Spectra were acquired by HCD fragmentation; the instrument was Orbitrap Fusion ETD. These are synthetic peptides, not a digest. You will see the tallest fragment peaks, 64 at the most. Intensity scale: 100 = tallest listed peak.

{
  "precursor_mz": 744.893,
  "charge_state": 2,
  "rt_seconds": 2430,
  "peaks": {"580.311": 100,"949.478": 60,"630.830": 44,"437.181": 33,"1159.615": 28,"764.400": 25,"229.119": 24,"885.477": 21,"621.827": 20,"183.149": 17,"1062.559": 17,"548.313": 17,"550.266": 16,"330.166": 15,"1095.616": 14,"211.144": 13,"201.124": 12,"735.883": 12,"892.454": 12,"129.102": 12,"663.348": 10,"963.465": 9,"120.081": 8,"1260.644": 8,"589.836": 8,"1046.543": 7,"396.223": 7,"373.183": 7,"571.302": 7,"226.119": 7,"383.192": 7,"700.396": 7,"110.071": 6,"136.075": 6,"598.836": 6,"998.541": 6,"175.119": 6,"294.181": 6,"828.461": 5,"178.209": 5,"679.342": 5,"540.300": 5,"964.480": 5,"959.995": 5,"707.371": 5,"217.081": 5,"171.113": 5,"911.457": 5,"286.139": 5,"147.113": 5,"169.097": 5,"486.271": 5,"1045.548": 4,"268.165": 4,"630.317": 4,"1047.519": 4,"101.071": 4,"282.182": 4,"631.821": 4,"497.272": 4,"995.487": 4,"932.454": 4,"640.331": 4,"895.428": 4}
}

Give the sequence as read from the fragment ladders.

Precursor m/z 744.893 at 2+ works out to 1487.771 Da neutral mass.

We read the y series from the C-terminus, starting from water plus a proton (19.018):
y(n) 437.181: +418.163 = a stretch that the mass alone does not identify
y(n) 550.266: +113.085 = L/I
y(n) 663.348: +113.082 = L/I
y(n) 764.400: +101.052 = T
y(n) 892.454: +128.054 = Q
y(n) 949.478: +57.024 = G
y(n) 1062.559: +113.081 = L/I
y(n) 1159.615: +97.056 = P
Going from the last y ion to the whole peptide (MH+): 329.16 = a stretch that the mass alone does not identify

Take a proton (1.007) as the start and read the b series from the N-terminus:
b2 229.119: +228.112 = possibly D + L/I, or E + V, or M + P
b3 330.166: +101.047 = T
b5 540.300: +210.134 = possibly L/I + P

These steps get as far as [228.112]TPLGQTLL[418.163], leaving the gaps open. Each L may be isoleucine.

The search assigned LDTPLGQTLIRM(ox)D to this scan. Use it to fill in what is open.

228.112 Da is LD, whose residues add up to 228.111.
418.163 Da is RM(ox)D, whose residues add up to 418.163.
Whole peptide: calculated 1487.765 Da, measured 1487.771.

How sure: 0.99
Fragment ions: y3+ +RM(ox)D at 437.181, y4+ +I at 550.266, y5+ +L at 663.348, y6+ +T at 764.400, y7+ +Q at 892.454, y8+ +G at 949.478, y9+ +L at 1062.559, y10+ +P at 1159.615, y10++ at 580.311, y11++ +T at 630.830, b2+ +LD at 229.119, b3+ +T at 330.166, b5+ +PL at 540.300, y2-CH4SO+ at 217.081, y3-CH4SO+ at 373.183, y4-CH4SO+ at 486.271, y6-CH4SO+ at 700.396, y7-CH4SO+ at 828.461, y8-CH4SO+ at 885.477, y8-NH3+ at 932.454, y10-CH4SO+ at 1095.616, y10-CH4SO++ at 548.313, y10-H2O++ at 571.302, y11-CH4SO++ at 598.836, y11-H2O++ at 621.827, y12-H2O++ at 679.342, b7-H2O+ at 707.371, a2+ at 201.124, precursor-H2O++ at 735.883, int LG at 171.113, int PL-CO at 183.149, int PL at 211.144, int PLG at 268.165, int PLGQ at 396.223, int PLGQT at 497.272, Q immonium at 101.071